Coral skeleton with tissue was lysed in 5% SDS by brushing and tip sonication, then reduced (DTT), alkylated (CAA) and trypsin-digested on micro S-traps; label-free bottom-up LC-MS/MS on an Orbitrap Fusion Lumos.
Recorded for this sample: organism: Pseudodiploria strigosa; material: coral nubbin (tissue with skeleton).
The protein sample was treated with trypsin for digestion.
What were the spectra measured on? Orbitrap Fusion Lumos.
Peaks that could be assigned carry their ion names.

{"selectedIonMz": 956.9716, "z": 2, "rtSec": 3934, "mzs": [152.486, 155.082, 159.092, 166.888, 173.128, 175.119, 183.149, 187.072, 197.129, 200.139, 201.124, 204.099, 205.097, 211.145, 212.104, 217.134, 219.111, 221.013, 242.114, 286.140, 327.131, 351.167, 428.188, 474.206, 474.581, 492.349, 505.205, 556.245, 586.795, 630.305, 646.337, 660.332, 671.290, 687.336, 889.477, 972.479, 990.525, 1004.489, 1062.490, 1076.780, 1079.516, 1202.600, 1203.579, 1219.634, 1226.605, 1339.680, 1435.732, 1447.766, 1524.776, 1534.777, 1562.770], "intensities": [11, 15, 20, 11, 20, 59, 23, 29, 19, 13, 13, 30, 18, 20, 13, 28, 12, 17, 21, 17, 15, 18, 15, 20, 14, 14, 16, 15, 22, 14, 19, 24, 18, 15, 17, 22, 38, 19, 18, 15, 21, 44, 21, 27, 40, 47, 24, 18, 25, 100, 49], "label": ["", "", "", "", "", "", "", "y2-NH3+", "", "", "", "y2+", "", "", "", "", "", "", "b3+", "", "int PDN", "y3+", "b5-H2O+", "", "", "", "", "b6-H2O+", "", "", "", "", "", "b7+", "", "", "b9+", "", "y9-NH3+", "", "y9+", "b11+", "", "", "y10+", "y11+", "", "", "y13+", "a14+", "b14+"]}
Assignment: SGPFGQIFRPDNFVFGQ (55%); alternatively SGPFGQLFRPDNFVFGQ (40%)
The I/L forms fit the peaks equally well.
Measured neutral mass: 1911.929 Da